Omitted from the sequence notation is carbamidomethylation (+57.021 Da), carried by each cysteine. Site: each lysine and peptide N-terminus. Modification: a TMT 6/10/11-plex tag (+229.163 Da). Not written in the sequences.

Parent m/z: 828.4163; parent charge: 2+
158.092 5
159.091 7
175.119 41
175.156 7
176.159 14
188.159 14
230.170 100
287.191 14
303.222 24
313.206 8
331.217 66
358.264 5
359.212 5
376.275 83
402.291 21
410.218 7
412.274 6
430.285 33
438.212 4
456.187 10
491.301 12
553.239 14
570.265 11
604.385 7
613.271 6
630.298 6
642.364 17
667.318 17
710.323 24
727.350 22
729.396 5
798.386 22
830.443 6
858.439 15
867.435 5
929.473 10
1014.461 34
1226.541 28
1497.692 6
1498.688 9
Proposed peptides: {"TVPDSEAPPGWDR": "99%"}
Elemental formula: C70[13C]4H111N18[15N]O24
Monoisotopic mass: 1654.8154 Da
Error: +1.6 ppm
Backbone bonds with an ion: 8 of 12
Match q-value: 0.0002
From protein: Protein transport protein Sec16A (SEC16A, O15027)
Order not fixed by the main ion series: P3-D4, P9-D12
Peak annotations:
158.092 y1-NH3
159.091 imm(W)
175.119 y1
230.170 whole tag
303.222 a1
331.217 b1
402.291 a2
412.274 b2-H2O
430.285 b2
438.212 PPGW internal
456.187 PGWD internal
553.239 PPGWD internal
613.271 y5-NH3
630.298 y5
642.364 b4
710.323 y6-NH3
727.350 y6
729.396 b5
798.386 y7
830.443 a6
858.439 b6
929.473 b7
1014.461 y9
1226.541 y11

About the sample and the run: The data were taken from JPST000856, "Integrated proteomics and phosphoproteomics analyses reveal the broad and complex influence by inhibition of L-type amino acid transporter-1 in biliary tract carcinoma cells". Source species: Homo sapiens. Recorded for this sample: strain: KKU-100; material: biliary tract cancer cells; extract: whole proteome. enzyme=trypsin. MS used: Q Exactive.